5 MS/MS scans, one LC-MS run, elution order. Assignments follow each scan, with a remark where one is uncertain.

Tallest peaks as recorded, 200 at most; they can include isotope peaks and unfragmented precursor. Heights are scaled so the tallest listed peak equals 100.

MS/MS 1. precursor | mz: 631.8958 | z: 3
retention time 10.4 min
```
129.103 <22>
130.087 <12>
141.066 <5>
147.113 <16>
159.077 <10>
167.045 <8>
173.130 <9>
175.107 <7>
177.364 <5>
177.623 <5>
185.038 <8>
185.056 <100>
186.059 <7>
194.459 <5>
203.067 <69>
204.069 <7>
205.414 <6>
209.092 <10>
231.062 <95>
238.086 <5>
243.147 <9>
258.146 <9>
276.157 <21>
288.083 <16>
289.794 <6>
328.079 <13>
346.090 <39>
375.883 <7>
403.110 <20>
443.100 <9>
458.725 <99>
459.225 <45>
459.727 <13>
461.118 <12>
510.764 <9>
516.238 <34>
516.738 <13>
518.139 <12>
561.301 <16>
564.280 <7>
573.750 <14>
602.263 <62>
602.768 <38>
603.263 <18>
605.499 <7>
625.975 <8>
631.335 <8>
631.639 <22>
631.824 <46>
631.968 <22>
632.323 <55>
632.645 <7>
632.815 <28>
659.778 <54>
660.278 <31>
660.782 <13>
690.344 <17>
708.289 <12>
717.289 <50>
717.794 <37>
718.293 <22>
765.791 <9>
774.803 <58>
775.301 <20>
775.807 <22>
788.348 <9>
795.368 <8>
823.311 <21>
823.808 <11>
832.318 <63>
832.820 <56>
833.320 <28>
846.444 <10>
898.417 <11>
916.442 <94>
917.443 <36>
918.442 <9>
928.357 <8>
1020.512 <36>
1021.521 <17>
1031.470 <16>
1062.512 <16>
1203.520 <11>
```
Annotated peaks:
129.103: y1-18
130.087: y1-17
147.113: y1
203.067: a2
204.069: a2+i
231.062: b2
258.146: y2-18
276.157: y2
288.083: internal-DDG
328.079: b3-18
346.090: b3
403.110: internal-DDDG
458.725: y7(2+)
459.225: y7(2+)+i
459.727: y7(2+)+2i
461.118: b4
516.238: y8(2+)
516.738: y8(2+)+i
561.301: y4
573.750: y9(2+)
602.263: y10(2+)
602.768: y10(2+)+i
659.778: y11(2+)
660.278: y11(2+)+i
660.782: y11(2+)+2i
690.344: y5
708.289: y12-18(2+)
717.289: y12(2+)
717.794: y12(2+)+i
718.293: y12(2+)+2i
774.803: y13(2+)
775.301: y13(2+)+i
775.807: y13(2+)+2i
823.311: y14-18(2+)
823.808: y14-18(2+)+i
832.318: y14(2+)
832.820: y14(2+)+i
833.320: y14(2+)+2i
916.442: y7
917.443: y7+i
918.442: y7+2i
1031.470: y8
1203.520: y10
First choice: DDDDDDGDDPEEREEK
Estimated confidence: 0.99

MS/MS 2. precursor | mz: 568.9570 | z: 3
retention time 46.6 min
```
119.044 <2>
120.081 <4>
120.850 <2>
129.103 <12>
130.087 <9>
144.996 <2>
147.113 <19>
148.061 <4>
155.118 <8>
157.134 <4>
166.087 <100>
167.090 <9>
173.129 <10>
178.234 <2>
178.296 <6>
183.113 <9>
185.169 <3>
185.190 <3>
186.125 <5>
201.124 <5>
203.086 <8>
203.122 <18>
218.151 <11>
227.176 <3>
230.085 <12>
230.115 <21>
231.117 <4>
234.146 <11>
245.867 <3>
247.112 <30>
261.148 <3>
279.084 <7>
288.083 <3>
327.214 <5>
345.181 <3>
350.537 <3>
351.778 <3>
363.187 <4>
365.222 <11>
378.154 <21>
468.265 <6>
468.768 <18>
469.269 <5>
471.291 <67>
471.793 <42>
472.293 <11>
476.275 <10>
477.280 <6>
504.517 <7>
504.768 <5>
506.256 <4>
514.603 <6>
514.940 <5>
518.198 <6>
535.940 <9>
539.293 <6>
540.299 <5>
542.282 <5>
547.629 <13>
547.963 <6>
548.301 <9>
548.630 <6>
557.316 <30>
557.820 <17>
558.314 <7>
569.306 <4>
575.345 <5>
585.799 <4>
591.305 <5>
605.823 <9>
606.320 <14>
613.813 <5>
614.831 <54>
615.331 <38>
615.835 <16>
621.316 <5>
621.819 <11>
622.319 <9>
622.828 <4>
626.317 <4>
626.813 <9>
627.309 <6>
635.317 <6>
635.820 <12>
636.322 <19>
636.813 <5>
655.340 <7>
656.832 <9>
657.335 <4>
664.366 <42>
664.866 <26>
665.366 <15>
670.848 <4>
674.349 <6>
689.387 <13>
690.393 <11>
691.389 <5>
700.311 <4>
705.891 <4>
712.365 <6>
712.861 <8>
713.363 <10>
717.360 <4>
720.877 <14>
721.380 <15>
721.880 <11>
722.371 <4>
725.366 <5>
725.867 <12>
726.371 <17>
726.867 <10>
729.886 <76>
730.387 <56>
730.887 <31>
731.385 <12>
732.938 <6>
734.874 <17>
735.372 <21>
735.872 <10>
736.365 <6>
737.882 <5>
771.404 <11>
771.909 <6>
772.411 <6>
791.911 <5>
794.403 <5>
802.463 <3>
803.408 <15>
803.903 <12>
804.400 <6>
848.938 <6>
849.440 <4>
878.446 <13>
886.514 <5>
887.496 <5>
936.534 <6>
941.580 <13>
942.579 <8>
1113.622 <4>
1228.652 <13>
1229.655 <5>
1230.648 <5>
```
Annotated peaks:
120.081: imm(F)
129.103: y1-18
130.087: y1-17
147.113: y1
183.113: y3(2+)
201.124: y2-17
203.122: internal-MV-28
218.151: y2
231.117: internal-MV
247.112: b2
279.084: internal-M[Oxidation]M
288.083: internal-N[Deamidated]GD
327.214: internal-RIG
365.222: y3
378.154: b3
471.291: y8(2+)
471.793: y8(2+)+i
472.293: y8(2+)+2i
535.940: y14(3+)
547.629: precursor-64(3+)
547.963: precursor-64(3+)+i
548.301: precursor-64(3+)+2i
548.630: precursor-64(3+)+3i
557.316: y10(2+)
557.820: y10(2+)+i
605.823: y11-18(2+)
606.320: y11-17(2+)
614.831: y11(2+)
615.331: y11(2+)+i
615.835: y11(2+)+2i
664.366: y12(2+)
664.866: y12(2+)+i
665.366: y12(2+)+2i
720.877: y13-18(2+)
721.380: y13-18(2+)+i
721.880: y13-18(2+)+2i
729.886: y13(2+)
730.387: y13(2+)+i
730.887: y13(2+)+2i
731.385: y13(2+)+3i
771.404: y14-64(2+)
771.909: y14-64(2+)+i
772.411: y14-64(2+)+2i
794.403: y14-18(2+)
803.408: y14(2+)
803.903: y14(2+)+i
804.400: y14(2+)+2i
941.580: y8
942.579: y8+i
1113.622: y10
1228.652: y11
1229.655: y11+i
1230.648: y11+2i
First choice: VM[Oxidation]MVN[Deamidated]GDHRIGIFAK
Estimated confidence: 0.99

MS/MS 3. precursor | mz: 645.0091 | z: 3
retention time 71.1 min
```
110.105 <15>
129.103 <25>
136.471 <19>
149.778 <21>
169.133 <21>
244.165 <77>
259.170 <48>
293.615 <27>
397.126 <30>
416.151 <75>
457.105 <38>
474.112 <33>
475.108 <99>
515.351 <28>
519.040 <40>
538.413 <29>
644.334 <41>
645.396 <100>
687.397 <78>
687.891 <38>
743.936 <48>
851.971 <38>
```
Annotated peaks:
129.103: y1-18
244.165: y2
687.397: y12(2+)
743.936: y13(2+)
851.971: y15(2+)
First choice: DNSELGSETRYPLLLPK via the M+1 peak
Estimated confidence: 0.90

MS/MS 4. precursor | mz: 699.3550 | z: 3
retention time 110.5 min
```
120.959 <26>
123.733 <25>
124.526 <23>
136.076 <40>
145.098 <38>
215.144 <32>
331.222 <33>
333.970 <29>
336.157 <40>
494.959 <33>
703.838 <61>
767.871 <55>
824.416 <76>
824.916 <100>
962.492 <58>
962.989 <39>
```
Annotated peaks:
136.076: imm(Y)
145.098: a2
331.222: y2
336.157: b3
703.838: y12(2+)
767.871: y13(2+)
824.416: y14(2+)
824.916: y14(2+)+i
962.492: y16(2+)
962.989: y16(2+)+i
First choice: TAYILQAVESAW[Dioxidation]EGVDRR
Estimated confidence: 0.35
Other candidates: another sequence or form (0.65)

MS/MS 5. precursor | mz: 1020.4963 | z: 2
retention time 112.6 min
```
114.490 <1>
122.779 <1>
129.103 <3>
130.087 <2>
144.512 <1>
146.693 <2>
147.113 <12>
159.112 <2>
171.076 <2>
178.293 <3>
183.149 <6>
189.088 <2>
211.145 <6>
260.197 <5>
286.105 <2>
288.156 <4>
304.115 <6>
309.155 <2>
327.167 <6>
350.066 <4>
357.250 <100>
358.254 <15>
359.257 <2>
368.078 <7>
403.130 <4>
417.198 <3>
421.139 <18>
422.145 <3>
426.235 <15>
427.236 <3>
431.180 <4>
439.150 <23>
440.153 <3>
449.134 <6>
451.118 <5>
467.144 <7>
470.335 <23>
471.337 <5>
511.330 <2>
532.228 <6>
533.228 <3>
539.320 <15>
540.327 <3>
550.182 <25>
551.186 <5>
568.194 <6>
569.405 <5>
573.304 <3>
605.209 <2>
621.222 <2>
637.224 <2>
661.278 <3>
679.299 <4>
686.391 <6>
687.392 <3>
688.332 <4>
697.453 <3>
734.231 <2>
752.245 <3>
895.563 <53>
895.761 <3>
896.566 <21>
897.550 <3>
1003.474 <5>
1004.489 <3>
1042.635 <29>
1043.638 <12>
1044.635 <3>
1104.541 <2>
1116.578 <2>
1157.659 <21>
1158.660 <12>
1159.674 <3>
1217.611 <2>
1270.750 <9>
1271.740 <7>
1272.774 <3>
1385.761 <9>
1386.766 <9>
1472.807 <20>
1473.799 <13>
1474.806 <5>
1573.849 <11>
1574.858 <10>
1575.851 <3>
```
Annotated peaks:
129.103: y1-18
130.087: y1-17
147.113: y1
171.076: internal-TS-18
183.149: internal-IP-28
189.088: internal-TS
211.145: internal-IP
260.197: y2
286.105: internal-TSD-18
288.156: internal-SVT
304.115: internal-TSD
309.155: internal-PTQ-18
327.167: internal-PTQ
350.066: b3-18
357.250: y3
358.254: y3+i
359.257: y3+2i
368.078: b3
417.198: internal-TSDL
426.235: internal-PTQV
427.236: internal-PTQV+i
431.180: internal-SDLD
439.150: a4
440.153: a4+i
449.134: b4-18
467.144: b4
470.335: y4
471.337: y4+i
539.320: internal-PTQVI
540.327: internal-PTQVI+i
550.182: b5-18
551.186: b5-18+i
568.194: b5
569.405: y5
637.224: b6-18
697.453: y6
752.245: b7-18
895.563: y8
896.566: y8+i
1042.635: y9
1043.638: y9+i
1044.635: y9+2i
1157.659: y10
1158.660: y10+i
1159.674: y10+2i
1270.750: y11
1385.761: y12
1386.766: y12+i
1472.807: y13
1473.799: y13+i
1474.806: y13+2i
1573.849: y14
1574.858: y14+i
1575.851: y14+2i
First choice: EC[Trioxidation]SVTSDLDFPTQVIPLK
Estimated confidence: 0.85
Other candidates: another sequence or form (0.15)

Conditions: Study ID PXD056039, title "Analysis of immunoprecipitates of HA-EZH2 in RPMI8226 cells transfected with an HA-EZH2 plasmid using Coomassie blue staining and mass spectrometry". The sample comes from Homo sapiens. Sample conditions: strain: RPMI8226; material: myeloma cell line immunoprecipitate; genotype: transfected with HA-EZH2 plasmid; treatment: anti-HA immunoprecipitation (bait HA-EZH2); extract: anti-HA immunoprecipitate, SDS-PAGE gel band, trypsin digest. Enzymatic digestion was performed using trypsin. Spectra from LTQ Orbitrap, fragmentation method HCD.